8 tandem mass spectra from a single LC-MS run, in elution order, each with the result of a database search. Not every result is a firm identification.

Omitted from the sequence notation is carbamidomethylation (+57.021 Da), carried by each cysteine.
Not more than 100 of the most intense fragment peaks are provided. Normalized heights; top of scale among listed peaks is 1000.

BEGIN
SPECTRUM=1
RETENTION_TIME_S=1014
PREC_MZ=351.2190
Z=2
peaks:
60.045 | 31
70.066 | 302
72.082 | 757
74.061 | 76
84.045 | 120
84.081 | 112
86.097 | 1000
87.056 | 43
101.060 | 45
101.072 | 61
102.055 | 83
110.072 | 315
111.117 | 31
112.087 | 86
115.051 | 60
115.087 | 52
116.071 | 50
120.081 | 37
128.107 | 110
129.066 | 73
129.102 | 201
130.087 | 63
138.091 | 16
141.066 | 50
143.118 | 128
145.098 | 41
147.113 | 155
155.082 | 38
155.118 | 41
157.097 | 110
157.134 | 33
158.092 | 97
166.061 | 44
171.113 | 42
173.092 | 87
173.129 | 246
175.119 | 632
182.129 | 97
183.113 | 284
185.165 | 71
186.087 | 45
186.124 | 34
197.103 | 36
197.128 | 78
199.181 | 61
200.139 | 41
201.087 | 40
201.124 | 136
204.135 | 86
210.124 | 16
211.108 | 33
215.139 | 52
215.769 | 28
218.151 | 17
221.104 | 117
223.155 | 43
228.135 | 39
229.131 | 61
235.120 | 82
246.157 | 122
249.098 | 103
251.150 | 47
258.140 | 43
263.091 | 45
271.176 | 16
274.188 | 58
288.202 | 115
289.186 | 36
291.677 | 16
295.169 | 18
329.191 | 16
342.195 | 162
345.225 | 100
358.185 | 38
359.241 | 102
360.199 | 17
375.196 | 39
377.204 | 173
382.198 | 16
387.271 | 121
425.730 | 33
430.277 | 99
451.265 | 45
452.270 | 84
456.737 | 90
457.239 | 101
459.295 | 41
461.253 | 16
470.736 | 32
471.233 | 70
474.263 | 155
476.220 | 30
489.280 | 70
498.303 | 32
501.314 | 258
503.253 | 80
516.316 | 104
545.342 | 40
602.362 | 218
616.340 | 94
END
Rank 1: VTAALAR (confidence 90%)
Explained peaks:
- 86.097: imm L/I
- 72.082: imm V
- 175.119: y1
- 183.113: b2-H2O
- 501.314: y5
- 173.129: a2
- 602.362: y6
- 201.124: b2
- 246.157: y2
- 359.241: y3
- 430.277: y4
- 158.092: y1-NH3
- 112.087: imm R-NH3
- 74.061: imm T
- 229.131: y2-NH3

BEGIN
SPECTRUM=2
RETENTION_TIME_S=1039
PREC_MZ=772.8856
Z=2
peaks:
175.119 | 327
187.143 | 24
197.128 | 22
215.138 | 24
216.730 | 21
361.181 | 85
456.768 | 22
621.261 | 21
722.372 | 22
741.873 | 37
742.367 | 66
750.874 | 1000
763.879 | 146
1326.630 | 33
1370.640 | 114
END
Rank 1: no peptide assigned

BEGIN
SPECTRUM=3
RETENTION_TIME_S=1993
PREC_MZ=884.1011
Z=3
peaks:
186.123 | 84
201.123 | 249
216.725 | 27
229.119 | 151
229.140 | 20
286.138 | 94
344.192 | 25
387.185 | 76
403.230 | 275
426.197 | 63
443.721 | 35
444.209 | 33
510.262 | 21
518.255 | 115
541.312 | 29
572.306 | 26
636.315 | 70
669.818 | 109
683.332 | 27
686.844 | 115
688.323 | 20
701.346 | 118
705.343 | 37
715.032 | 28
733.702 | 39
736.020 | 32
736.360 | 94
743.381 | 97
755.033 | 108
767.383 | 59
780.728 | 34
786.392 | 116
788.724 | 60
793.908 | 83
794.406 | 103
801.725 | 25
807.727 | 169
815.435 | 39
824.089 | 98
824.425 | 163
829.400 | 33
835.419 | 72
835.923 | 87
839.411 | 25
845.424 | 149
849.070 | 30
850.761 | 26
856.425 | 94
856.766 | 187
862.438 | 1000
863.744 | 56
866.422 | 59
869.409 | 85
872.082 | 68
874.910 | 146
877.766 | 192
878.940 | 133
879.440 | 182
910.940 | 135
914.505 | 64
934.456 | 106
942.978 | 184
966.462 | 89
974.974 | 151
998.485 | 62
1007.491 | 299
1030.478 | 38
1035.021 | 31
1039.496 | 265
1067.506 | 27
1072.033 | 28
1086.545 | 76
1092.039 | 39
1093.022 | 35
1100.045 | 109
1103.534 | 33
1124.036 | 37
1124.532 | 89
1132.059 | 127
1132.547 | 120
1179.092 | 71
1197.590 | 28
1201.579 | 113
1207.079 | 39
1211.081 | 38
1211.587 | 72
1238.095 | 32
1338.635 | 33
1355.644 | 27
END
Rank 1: unknown
Seems to contain ions of: DLGTGKEQSM(+15.99)TITGGSALPRDDIDR/3 at m/z 883.76, with b2 229.119, b3 286.138, b4 387.185, y3 403.230, b5 444.209, y4 518.255, b6 572.306, b7 701.346, b8 829.400

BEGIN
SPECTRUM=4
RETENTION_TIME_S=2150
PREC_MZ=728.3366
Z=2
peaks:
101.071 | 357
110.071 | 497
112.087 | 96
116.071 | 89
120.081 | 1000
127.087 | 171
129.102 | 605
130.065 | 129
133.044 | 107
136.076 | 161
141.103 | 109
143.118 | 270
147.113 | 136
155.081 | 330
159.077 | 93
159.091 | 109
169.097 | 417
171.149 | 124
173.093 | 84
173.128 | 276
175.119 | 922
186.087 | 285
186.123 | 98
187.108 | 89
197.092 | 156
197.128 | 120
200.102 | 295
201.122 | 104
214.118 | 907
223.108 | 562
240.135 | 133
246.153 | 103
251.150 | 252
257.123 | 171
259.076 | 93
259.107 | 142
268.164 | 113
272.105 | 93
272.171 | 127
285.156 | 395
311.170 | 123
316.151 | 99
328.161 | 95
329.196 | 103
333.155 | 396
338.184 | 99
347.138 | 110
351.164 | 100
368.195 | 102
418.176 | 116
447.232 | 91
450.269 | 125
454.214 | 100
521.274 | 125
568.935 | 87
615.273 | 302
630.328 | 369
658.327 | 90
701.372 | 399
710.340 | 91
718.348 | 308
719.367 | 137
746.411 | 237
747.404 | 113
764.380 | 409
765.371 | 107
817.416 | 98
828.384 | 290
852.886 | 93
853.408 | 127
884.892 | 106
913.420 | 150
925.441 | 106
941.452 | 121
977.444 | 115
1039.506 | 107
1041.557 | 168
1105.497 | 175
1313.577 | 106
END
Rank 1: CKELVEM(+15.99)AQQFG (confidence 50%)
Explained peaks:
- 120.081: imm F
- 223.108: y2
- 333.155: y3-H2O
- 630.328: b5
- 101.071: imm Q
- 1105.497: b9
- 418.176: b3
- 977.444: b8
- 133.044: a1
- 351.164: y3
- 272.105: b2-NH3

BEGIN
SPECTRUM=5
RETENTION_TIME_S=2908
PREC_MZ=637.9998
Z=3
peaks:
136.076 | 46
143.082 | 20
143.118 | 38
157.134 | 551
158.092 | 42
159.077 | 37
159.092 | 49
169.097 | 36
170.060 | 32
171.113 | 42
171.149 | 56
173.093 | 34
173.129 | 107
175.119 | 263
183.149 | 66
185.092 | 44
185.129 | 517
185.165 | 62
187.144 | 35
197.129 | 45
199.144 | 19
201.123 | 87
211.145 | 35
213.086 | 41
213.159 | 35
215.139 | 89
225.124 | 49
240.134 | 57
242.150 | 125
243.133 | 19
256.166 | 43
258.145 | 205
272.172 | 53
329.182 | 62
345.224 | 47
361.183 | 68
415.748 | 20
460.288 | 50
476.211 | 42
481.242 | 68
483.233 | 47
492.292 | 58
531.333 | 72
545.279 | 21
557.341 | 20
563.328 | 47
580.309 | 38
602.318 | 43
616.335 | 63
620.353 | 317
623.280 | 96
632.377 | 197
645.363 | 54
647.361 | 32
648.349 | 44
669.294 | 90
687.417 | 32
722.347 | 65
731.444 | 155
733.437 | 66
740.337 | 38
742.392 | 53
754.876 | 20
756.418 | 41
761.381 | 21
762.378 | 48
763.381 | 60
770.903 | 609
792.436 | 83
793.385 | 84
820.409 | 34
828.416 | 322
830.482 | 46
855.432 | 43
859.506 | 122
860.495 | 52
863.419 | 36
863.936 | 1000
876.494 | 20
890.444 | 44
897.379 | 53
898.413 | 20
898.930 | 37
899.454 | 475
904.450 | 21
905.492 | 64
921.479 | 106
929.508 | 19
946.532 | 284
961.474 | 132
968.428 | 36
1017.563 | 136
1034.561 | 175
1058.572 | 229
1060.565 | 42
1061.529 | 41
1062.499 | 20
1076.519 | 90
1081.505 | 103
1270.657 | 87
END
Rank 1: unassigned

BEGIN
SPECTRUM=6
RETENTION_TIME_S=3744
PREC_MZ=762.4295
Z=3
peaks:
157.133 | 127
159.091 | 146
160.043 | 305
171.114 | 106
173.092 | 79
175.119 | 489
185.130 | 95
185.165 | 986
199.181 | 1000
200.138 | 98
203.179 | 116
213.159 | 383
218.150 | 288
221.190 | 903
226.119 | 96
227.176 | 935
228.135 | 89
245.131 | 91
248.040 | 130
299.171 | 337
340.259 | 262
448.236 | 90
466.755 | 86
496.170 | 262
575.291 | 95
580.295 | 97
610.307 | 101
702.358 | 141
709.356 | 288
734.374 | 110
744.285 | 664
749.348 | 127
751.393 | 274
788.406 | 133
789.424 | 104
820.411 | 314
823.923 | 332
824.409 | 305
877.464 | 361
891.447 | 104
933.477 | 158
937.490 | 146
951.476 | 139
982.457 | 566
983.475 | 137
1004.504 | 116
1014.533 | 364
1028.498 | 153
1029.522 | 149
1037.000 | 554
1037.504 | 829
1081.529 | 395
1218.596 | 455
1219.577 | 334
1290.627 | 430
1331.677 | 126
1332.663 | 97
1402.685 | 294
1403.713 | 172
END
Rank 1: no peptide assigned

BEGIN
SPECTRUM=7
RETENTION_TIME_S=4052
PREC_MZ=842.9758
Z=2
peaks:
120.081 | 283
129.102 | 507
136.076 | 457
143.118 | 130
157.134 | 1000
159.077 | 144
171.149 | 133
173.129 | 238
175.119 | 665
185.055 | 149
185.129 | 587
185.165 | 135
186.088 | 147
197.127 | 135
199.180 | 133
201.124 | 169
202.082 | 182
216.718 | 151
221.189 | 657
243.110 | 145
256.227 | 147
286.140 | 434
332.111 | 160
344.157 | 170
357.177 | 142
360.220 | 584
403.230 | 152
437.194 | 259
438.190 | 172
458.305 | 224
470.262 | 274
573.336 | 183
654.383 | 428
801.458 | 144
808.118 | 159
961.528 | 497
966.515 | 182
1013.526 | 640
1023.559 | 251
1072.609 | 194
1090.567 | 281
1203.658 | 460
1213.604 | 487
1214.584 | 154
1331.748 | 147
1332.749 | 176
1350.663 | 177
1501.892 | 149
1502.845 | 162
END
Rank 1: no reliable match

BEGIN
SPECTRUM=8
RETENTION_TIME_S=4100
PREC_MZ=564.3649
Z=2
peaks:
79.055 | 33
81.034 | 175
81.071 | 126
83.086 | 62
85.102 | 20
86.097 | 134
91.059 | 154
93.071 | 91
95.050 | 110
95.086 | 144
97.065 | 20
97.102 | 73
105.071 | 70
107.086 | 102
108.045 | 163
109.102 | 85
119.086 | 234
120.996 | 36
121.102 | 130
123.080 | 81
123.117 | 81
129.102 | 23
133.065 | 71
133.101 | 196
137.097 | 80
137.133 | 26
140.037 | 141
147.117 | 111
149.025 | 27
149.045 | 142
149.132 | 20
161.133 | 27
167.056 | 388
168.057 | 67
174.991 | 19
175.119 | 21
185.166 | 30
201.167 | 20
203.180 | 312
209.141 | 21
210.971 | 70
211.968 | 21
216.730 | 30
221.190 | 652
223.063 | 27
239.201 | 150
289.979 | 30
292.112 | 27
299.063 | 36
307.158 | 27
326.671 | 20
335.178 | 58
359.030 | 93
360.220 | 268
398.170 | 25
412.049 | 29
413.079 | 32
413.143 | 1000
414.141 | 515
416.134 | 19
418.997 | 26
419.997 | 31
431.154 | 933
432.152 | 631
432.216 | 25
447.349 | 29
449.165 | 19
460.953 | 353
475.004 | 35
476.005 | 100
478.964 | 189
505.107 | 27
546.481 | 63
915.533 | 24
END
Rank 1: no peptide assigned

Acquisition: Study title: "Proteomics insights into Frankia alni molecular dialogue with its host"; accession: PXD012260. Species of origin: Frankia alni ACN14a. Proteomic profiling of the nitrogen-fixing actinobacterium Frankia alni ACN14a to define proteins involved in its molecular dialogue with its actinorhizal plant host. Proteins briefly run into SDS-PAGE, excised as a single band, trypsin-digested; peptides analysed by nanoLC-MS/MS on a Q Exactive HF. Sample details: strain: ACN14a. Digestion of the proteins employed trypsin.